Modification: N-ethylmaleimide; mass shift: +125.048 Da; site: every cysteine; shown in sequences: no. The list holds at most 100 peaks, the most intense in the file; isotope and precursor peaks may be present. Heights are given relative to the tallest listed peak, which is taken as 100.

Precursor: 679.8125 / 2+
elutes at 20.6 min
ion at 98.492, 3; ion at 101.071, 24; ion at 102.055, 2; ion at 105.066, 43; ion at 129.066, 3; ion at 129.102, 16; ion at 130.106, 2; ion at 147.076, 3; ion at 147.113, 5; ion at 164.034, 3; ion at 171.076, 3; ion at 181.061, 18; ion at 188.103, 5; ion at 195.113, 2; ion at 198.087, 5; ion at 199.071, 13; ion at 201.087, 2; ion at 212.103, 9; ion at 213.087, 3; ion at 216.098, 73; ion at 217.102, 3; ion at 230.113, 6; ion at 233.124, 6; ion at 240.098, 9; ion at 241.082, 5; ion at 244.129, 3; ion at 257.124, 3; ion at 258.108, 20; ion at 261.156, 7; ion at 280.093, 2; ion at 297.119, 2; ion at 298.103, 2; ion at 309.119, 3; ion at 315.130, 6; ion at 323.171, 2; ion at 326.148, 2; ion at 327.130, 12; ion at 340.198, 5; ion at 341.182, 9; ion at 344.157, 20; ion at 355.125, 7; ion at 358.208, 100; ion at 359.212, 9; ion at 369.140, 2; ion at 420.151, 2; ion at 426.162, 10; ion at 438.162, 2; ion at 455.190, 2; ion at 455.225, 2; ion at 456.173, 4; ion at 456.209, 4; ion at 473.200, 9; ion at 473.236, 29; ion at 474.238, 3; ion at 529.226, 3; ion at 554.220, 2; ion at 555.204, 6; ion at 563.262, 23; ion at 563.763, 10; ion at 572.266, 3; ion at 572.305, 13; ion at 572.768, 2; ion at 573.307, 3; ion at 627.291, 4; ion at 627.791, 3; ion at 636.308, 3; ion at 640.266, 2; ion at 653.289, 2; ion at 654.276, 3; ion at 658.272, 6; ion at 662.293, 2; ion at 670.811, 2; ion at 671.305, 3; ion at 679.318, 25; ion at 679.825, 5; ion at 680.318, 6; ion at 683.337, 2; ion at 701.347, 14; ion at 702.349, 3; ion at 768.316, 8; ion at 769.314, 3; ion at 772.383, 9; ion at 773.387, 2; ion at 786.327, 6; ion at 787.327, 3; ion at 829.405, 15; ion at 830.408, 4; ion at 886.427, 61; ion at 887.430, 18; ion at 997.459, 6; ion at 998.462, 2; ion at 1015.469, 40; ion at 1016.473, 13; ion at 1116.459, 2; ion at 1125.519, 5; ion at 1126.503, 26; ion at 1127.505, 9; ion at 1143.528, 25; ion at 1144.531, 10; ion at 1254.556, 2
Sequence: SQQEGGAEVDPNK
Conf.: 99%
Lower-ranked matches: none in contention
Modifications: none; Calculated mass: 1357.6110 Da; Error: -0.4 ppm; Bonds covered: 11 of 12; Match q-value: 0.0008; Precursor neutral mass: 1357.610 Da; Peptide ends: one end was not made by the enzyme; Residues whose order the peaks leave open: S1-Q2
Explained peaks: 147.113: y1 +K | 261.156: y2 +N | 358.208: y3 +P | 473.236: y4 +D | 572.305: y5 +V | 701.347: y6 +E | 772.383: y7 +A | 829.405: y8 +G | 886.427: y9 +G | 1015.469: y10 +E | 1143.528: y11 +Q | 572.266: y11^2 | 216.098: b2 +SQ | 344.157: b3 +Q | 473.200: b4 +E | 129.102: y1-H2O | 244.129: y2-NH3 | 340.198: y3-H2O | 341.182: y3-NH3 | 455.225: y4-H2O | 456.209: y4-NH3 | 683.337: y6-H2O | 997.459: y10-H2O | 1125.519: y11-H2O | 1126.503: y11-NH3 | 563.262: y11-H2O^2 | 1254.556: y12-NH3 | 627.291: y12-H2O^2 | 198.087: b2-H2O | 199.071: b2-NH3 | 326.148: b3-H2O | 327.130: b3-NH3 | 455.190: b4-H2O | 456.173: b4-NH3 | 640.266: b7-H2O | 188.103: a2 | 670.811: precursor-H2O^2 | 671.305: precursor-NH3^2 | 129.066: internal GA | 201.087: internal AE | 212.103: internal PN | 213.087: internal DP | 230.113: internal QE-CO | 240.098: internal QE-H2O | 257.124: internal QQ | 258.108: internal QE | 297.119: internal QEG-H2O | 315.130: internal QEG | 101.071: imm(Q) | 102.055: imm(E) | 130.106: y1-H2O 13C | 217.102: b2 13C | 359.212: y3 13C | 474.238: y4 13C | 563.763: y11-H2O^2 13C | 572.768: y11^2 13C | 573.307: y5 13C | 627.791: y12-H2O^2 13C | 702.349: y6 13C | 773.387: y7 13C | 830.408: y8 13C | 887.430: y9 13C | 998.462: y10-H2O 13C | 1016.473: y10 13C | 1127.505: y11-NH3 13C | 1144.531: y11 13C

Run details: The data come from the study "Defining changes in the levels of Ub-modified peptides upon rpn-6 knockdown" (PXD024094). The analysed material came from Caenorhabditis elegans. Recorded for this sample: material: whole worms; genotype: wild type; time: day 5 of adulthood; extract: diGly (K-ε-GG) peptide enrichment; treatment: vector RNAi (control). Proteolysis: trypsin. Spectra were recorded on Q Exactive HF using HCD fragmentation.